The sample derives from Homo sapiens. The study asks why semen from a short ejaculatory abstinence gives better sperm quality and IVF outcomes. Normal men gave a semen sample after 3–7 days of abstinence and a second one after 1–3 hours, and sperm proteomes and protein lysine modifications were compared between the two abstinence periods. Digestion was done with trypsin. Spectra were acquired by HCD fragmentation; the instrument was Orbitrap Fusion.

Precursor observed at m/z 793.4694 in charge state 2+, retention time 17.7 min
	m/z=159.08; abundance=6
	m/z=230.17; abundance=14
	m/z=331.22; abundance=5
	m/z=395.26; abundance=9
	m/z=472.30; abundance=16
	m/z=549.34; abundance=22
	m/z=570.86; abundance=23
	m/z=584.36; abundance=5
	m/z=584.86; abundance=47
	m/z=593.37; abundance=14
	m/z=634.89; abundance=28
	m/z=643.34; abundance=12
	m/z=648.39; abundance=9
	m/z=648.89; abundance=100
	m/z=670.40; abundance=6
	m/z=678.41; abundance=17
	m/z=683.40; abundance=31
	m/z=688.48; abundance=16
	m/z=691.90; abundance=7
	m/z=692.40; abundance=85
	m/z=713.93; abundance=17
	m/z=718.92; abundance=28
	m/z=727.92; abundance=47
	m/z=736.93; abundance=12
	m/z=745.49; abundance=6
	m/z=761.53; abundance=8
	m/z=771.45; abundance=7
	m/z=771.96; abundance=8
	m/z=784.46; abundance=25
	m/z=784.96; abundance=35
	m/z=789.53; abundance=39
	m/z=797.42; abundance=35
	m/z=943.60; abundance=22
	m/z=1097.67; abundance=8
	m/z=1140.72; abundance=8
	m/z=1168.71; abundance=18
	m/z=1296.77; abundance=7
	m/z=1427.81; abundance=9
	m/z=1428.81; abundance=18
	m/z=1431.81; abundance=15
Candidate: [TMT6plex]-TK[TMT6plex]TPGPGAQSAL [high, 99%]
Modified residues: a TMT 6/10/11-plex tag on the N-terminus and a TMT 6/10/11-plex tag on K2
Chemical formula: C64[13C]8H122N16[15N]2O21
Calculated monoisotopic mass: 1584.9241 Da
Intensity explained: 73%
Bonds covered: 9 of 11
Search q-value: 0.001
From protein: Small ribosomal subunit protein uS11 (RPS14, P62263)
Organism: Homo sapiens
Observed mass: 1584.924 Da
Termini: one end was not made by the enzyme
Residues whose order the peaks leave open: P4-G5, P6-G7
Peak labels:
* 643.34 = y7
* 797.42 = y9
* 331.22 = b1
* 688.48 = b2
* 789.53 = b3
* 943.60 = b5
* 1097.67 = b7
* 549.34 = b7++
* 1168.71 = b8
* 584.86 = b8++
* 1296.77 = b9
* 648.89 = b9++
* 692.40 = b10++
* 727.92 = b11++
* 683.40 = b10-H2O++
* 718.92 = b11-H2O++
* 761.53 = a3
* 1140.72 = a8
* 784.46 = p-H2O++
* 784.96 = p-NH3++
* 159.08 = internal SA
* 230.17 = cleaved tag